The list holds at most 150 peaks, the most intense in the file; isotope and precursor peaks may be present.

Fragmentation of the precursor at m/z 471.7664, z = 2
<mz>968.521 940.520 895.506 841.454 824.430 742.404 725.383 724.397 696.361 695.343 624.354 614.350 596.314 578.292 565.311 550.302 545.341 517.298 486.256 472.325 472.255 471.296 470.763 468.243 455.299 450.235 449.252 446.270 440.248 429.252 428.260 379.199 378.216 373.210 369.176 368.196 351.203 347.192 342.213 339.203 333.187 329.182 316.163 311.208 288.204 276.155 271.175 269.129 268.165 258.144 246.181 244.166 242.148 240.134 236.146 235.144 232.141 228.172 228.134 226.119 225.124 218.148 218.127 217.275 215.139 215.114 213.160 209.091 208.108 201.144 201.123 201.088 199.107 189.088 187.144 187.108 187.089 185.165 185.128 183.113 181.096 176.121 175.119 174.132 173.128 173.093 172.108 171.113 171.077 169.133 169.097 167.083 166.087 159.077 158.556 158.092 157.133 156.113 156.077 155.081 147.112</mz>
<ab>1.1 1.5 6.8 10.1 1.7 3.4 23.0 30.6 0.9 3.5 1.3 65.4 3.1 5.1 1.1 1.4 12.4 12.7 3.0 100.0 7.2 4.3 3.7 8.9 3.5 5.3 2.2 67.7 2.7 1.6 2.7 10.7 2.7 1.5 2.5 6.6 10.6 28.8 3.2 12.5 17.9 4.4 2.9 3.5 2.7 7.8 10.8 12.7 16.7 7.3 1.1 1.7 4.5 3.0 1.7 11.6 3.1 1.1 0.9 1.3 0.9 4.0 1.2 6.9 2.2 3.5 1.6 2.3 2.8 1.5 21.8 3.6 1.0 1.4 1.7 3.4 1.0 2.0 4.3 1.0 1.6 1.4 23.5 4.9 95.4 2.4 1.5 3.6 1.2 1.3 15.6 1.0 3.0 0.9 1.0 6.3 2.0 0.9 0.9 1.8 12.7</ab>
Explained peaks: y(1) 147.11; y(2) 276.16; y(3) 347.19; y(5) 517.30; y(6) 614.35; y(7) 742.40; b(2) 201.12; b(3) 329.18; y(2)-18 258.14; y(7)-18 724.40; y(7)-17 725.38; b(2)-18 183.11; a(2) 173.13; internal PA 169.10; internal AV 171.11; internal AE-28 173.09; internal AE 201.09; internal QP 226.12; internal LQ 242.15; internal PAV 268.17; internal LQP 339.20; internal PAVAE 468.24; a(2) isotope 174.13
Best candidate: SLQPAVAEK 0.99
Explained intensity: 46% | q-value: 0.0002 | Protein: Nuclear pore complex protein Nup214 (NUP214, P35658) | Residues: 683-691 | Observed mass: 941.518 Da | Stretches of unproven order: S1-L2, A5-V6

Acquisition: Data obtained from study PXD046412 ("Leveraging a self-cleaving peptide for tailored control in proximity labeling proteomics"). Sample source (organism): Homo sapiens. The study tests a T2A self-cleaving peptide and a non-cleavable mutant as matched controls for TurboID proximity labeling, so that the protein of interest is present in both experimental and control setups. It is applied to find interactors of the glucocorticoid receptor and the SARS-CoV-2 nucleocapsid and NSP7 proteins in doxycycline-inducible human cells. Sample conditions: material: cells; extract: streptavidin pull-down of biotinylated proteins. Proteolysis: trypsin. The mass spectrometer was Q Exactive HF. Peaks come from MaxQuant's processed lists, in which most multiply charged fragments are given as 1+.